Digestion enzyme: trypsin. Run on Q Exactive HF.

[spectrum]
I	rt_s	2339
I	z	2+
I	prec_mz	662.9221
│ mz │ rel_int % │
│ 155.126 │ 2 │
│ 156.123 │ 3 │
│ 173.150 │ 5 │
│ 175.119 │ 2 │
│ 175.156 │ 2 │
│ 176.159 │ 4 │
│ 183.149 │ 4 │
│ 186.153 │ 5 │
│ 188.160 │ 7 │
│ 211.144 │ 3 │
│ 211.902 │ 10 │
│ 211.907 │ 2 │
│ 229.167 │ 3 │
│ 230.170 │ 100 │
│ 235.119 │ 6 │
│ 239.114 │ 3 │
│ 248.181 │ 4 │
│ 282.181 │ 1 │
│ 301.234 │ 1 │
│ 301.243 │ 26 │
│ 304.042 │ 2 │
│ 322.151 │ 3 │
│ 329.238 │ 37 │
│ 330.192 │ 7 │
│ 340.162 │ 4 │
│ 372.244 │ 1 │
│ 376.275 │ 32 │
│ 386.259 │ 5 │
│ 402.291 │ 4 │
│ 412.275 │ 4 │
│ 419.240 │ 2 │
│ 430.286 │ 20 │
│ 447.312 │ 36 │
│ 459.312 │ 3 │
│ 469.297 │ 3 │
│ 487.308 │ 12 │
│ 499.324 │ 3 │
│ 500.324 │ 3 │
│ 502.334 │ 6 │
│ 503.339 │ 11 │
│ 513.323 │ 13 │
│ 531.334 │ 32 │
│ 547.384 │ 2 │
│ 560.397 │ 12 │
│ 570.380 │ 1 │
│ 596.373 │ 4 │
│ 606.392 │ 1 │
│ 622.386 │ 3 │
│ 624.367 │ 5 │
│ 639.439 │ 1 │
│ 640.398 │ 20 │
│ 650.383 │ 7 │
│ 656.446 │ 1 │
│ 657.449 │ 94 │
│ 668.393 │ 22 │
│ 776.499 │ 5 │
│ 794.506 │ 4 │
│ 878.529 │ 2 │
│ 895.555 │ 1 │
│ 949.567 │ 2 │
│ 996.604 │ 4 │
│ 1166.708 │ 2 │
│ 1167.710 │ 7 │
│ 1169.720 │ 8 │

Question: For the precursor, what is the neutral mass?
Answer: From (m/z − 1.00728) × 2 we get 1323.830 Da.

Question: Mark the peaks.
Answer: 183.149 internal PL-CO, 211.144 internal PL, 230.170 cleaved tag, 235.119 internal HP, 239.114 internal TH, 282.181 internal PLA, 301.243 a1, 322.151 internal TTH-H2O, 329.238 b1, 340.162 internal TTH, 376.275 y1, 402.291 a2, 412.275 b2-H2O, 419.240 internal HPLA, 430.286 b2, 447.312 y2, 503.339 a3, 513.323 b3-H2O, 531.334 b3, 560.397 y3, 639.439 y4-H2O, 640.398 a4, 650.383 b4-H2O, 657.449 y4, 668.393 b4, 794.506 y5, 878.529 b6, 895.555 y6, 949.567 b7, 996.604 y7

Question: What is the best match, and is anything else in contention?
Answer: {"[+229.1629]-VTTHPLAK[+229.1629]": "99%"}

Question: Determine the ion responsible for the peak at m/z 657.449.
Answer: The annotation at m/z 657.449 is y4, which stands for the last 4 residues (PLAK), charge 1+.

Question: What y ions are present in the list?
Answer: y1, y2, y3, y4, y5, y6 and y7.

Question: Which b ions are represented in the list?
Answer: b1, b2, b3, b4, b6 and b7.